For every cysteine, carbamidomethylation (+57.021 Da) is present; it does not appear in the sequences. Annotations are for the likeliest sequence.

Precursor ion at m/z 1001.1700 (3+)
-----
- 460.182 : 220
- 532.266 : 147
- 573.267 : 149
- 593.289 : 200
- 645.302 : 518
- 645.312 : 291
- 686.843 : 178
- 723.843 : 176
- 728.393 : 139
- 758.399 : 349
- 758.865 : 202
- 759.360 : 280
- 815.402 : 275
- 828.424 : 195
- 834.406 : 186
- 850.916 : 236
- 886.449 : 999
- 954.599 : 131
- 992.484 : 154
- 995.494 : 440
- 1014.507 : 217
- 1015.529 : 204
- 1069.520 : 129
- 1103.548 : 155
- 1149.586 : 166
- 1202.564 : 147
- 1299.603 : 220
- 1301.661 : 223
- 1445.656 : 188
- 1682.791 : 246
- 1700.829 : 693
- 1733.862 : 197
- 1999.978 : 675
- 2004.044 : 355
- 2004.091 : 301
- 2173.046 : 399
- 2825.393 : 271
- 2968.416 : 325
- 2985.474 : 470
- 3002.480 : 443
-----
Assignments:
- y6, 645.30
- y7, 758.40
- y9, 886.45
- y10, 1014.51
- y12, 1202.56
- y13, 1301.66
- y14²⁺, 686.84
- b5, 573.27
- b15, 1445.66
- b18, 1700.83
- b23, 2173.05
- y12-NH3²⁺, 593.29
- y25-NH3²⁺, 1149.59
- y29-H2O, 2825.39
- b13-H2O, 1299.60
- b18-H2O, 1682.79
- prec-NH3³⁺, 995.49
Peptide candidates: {"SAWLDNQGGTLSSAGALAVTSQGALNNQGGR": 0.90}
Calculated monoisotopic mass: 3000.4649 Da; Bond coverage: 10 of 30; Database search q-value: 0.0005; Neutral mass: 3000.488 Da; Residues the ladder does not order: S1-D5, N6-G15, A16-L17, T20-S21, N26-R31

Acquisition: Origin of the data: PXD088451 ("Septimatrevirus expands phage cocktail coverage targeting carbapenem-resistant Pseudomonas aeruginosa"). Digestion was done with trypsin. Source instrument: timsTOF HT.